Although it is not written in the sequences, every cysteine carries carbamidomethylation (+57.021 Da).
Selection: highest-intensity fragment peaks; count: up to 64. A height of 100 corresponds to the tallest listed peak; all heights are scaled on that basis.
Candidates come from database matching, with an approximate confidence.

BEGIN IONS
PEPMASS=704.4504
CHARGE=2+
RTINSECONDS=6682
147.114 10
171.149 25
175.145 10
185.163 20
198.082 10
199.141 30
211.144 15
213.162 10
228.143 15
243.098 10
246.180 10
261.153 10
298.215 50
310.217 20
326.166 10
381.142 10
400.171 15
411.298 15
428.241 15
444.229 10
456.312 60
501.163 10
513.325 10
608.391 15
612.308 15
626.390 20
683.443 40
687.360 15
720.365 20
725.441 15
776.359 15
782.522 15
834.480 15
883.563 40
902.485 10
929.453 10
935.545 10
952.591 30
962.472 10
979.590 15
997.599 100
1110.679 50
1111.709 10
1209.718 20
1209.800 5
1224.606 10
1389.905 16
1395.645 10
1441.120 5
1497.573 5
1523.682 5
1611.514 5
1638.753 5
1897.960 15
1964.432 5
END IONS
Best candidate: VVVLNTVNLPLVK (99%)
Calculated monoisotopic mass: 1406.8861 Da
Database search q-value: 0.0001
Order taken from the database: N8-L9, P10-L11
Peak assignments: 147.114 y1, 171.149 a2, 199.141 b2, 211.144 int LP, 213.162 int VL, 246.180 y2, 298.215 b3, 411.298 b4, 456.312 y4, 626.390 b6, 683.443 y6, 782.522 y7, 883.563 y8, 935.545 b9-NH3, 952.591 b9, 979.590 y9-H2O, 997.599 y9, 1110.679 y10

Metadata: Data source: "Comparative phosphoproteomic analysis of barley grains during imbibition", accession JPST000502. Conditions of this sample: organism: Hordeum vulgare; strain: Golden Promise; material: embryo; extract: phosphopeptide enrichment (HAMMOC, titania). Peptides were produced with trypsin as the protease. Instrument for these spectra: TripleTOF 5600.